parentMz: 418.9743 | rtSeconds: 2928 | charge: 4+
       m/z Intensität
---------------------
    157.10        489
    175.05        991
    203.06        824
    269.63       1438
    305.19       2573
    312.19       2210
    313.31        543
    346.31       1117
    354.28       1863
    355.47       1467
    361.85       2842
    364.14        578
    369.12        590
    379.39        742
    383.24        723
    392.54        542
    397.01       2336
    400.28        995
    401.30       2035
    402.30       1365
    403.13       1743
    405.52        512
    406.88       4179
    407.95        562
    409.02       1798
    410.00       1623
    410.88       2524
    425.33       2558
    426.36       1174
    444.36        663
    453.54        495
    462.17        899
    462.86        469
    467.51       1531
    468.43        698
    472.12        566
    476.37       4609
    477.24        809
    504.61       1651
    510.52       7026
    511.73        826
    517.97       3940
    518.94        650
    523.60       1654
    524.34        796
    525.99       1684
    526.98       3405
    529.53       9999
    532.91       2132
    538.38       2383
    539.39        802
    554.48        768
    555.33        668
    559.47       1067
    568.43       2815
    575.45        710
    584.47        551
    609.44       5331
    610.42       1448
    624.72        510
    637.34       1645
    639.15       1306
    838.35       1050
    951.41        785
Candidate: SGDHPESQLIAILHR (99%)
PTMs: none; Chemical formula: C72H117N23O23; Mass error: -0.7 ppm; Matched intensity: 51%; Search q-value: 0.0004; Order not shown by the fragments: D3-H4, P5-E6, S7-Q8
Interpreted peaks:
y_1	175.05
y_2	312.19
y_3	425.33
y_4	538.38
y_5	609.44
y_5^2	305.19
y_6^2	361.85
y_9^2	525.99
y_11^2	639.15
y_13^3	510.52
y_14^3	529.53
b_8	838.35
b_9	951.41
b_9^2	476.37
b_10^2	532.91
b_11^2	568.43
b_8-18^2	410.88
b_11-18^2	559.47
y_4 iso1	539.39
y_5 iso1	610.42

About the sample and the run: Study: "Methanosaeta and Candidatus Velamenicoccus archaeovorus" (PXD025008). Sample conditions: run type: fraction series; organism: Methanosaeta and Candidatus Velamenicoccus archaeovorus (enrichment culture); material: cells; medium: methanogenic medium with limonene as carbon source; fraction: gel slice 10. The digestion used trypsin. Instrument and fragmentation method: LTQ Orbitrap Velos, CID. Low-resolution MS/MS; allow 0.5 m/z on fragment masses.